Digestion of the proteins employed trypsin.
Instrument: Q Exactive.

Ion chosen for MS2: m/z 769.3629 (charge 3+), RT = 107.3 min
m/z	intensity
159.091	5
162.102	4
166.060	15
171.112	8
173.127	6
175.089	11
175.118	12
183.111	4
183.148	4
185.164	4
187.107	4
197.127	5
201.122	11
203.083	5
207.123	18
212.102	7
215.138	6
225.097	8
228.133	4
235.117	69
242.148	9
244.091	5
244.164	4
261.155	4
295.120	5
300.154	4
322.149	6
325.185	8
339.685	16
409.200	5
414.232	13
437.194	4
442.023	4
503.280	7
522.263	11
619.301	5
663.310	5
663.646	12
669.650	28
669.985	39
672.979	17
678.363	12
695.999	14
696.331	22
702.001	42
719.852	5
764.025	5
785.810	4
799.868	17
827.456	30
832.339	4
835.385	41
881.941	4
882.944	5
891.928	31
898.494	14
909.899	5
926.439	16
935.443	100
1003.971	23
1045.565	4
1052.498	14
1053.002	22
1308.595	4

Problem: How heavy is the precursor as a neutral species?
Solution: It comes to 2305.067 Da, via (m/z − 1.00728) × 3.

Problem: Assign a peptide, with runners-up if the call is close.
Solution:
* MAPHSLAC[Carbamidomethyl]IASSTWDRPYSR	99%

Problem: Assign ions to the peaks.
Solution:
159.091  W immonium
175.089  a2
175.118  y1
203.083  b2
322.149  internal PHS
339.685  y5(2+)
409.200  a4
437.194  b4
522.263  y4
619.301  b6-18
663.310  y11(2+)
669.650  y17(3+)
669.985  y17(3+) isotope
678.363  y5
702.001  y18(3+)
719.852  y12(2+)
799.868  y13(2+)
835.385  y14(2+)
891.928  y15(2+)
926.439  y16-18(2+)
935.443  y16(2+)
1003.971  y17(2+)
1052.498  b10
1308.595  y11-17